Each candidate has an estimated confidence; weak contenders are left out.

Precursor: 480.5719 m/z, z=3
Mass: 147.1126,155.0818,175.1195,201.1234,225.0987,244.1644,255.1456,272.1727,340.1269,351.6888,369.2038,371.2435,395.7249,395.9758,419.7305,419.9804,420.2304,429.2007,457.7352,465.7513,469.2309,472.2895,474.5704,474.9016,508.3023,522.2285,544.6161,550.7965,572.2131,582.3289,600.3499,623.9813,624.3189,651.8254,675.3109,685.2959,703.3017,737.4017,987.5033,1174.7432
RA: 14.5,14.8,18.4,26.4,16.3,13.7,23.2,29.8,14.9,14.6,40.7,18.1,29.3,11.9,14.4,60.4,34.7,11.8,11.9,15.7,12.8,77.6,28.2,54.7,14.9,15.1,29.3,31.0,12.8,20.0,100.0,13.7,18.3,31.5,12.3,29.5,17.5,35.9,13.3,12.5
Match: HSDISYHQTVPR - 99%
Formula: C62H94N20O20
Theoretical neutral mass: 1438.6953 Da
Precursor error: -1.0 ppm
Explained intensity: 64%
Order not shown by the fragments: S5-Y6
Identified fragments: 175.1195 (y1), 201.1234 (internal IS), 225.0987 (b2), 255.1456 (y2-NH3), 272.1727 (y2), 340.1269 (b3), 369.2038 (y6^2), 371.2435 (y3), 472.2895 (y4), 474.5704 (precursor-H2O^3), 474.9016 (precursor-NH3^3), 522.2285 (b5-H2O), 550.7965 (y9^2), 582.3289 (y5-H2O), 600.3499 (y5), 651.8254 (y11^2), 675.3109 (a6), 685.2959 (b6-H2O), 703.3017 (b6), 737.4017 (y6), 987.5033 (y8)

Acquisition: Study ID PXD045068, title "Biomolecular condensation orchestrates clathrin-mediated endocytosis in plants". Sampled organism(s): Arabidopsis thaliana. The study asks how the disordered TPLATE complex subunits AtEH1 and AtEH2 drive biomolecular condensation during clathrin-mediated endocytosis in plants. Proximity labelling with AtEH1 fused to TurboID in Arabidopsis cell suspension cultures identified proximal proteins, compared against a large set of TurboID experiments with unrelated baits. The sample: strain: PSB-D; material: cell suspension culture. Protease used: trypsin. For these measurements the instrument was Q Exactive.